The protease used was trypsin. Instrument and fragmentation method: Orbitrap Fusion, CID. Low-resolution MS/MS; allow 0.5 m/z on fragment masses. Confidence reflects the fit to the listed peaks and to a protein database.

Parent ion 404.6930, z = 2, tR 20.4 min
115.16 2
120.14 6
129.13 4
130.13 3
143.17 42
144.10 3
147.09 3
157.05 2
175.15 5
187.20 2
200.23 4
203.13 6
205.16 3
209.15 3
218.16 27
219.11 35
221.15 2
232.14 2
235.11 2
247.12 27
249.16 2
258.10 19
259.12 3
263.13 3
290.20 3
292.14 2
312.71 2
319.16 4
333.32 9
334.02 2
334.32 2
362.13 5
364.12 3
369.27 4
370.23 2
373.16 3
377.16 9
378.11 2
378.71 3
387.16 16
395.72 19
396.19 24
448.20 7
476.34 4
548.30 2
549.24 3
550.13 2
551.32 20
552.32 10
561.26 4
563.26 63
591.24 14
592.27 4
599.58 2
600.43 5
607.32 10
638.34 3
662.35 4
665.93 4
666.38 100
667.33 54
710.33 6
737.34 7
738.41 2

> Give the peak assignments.
147.09 y1
218.16 y2
333.32 y3
551.32 y5
666.38 y6
737.34 y7
143.17 b2
258.10 b3
476.34 b5
591.24 b6
662.35 b7
129.13 y1-H2O
200.23 y2-H2O
387.16 b4-H2O
115.16 a2
377.16 a4
448.20 a5
563.26 a6
395.72 precursor-H2O++
120.14 imm F
552.32 y5 iso1
592.27 b6 iso1
667.33 y6 iso1
738.41 y7 iso1

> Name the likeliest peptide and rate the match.
AADFADAK
Confidence: 99%